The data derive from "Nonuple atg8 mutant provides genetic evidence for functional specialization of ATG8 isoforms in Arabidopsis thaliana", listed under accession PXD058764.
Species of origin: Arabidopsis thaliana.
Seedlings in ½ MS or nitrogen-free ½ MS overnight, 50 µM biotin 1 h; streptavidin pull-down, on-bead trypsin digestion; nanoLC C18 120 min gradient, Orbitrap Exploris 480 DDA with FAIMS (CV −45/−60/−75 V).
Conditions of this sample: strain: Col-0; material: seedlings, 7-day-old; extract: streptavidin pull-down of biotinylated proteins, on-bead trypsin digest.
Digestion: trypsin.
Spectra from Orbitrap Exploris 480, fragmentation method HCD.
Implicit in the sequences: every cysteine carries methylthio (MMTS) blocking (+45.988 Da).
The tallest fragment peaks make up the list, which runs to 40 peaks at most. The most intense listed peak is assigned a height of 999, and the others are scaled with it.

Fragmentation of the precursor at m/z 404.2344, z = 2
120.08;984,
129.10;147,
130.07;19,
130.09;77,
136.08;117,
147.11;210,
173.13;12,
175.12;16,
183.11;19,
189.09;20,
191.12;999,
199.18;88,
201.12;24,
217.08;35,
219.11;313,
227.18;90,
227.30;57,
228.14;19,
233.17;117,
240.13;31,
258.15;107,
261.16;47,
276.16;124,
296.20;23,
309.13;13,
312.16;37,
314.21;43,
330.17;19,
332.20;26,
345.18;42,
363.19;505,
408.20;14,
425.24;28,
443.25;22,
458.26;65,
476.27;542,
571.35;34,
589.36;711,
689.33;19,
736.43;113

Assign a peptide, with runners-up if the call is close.
AFILSEK 0.98

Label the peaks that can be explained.
a2 191.12, imm F 120.08, y5 589.36, y4 476.27, y3 363.19, b2 219.11, y1 147.11, y1-H2O 129.10, y2 276.16, internal-FI-CO 233.17, y6 736.43, y2-H2O 258.15, internal-IL 227.18, internal-IL-CO 199.18, y1-NH3 130.09, y4-H2O 458.26, internal-FI 261.16, internal-ILS 314.21, y3-H2O 345.18, internal-LSE-H2O 312.16, internal-SE 217.08, y5-H2O 571.35, b3 332.20, internal-LS 201.12, internal-ILS-H2O 296.20, internal-ILSE 443.25, internal-SE-CO 189.09, internal-LSE 330.17, internal-LS-H2O 183.11, internal-LS-CO 173.13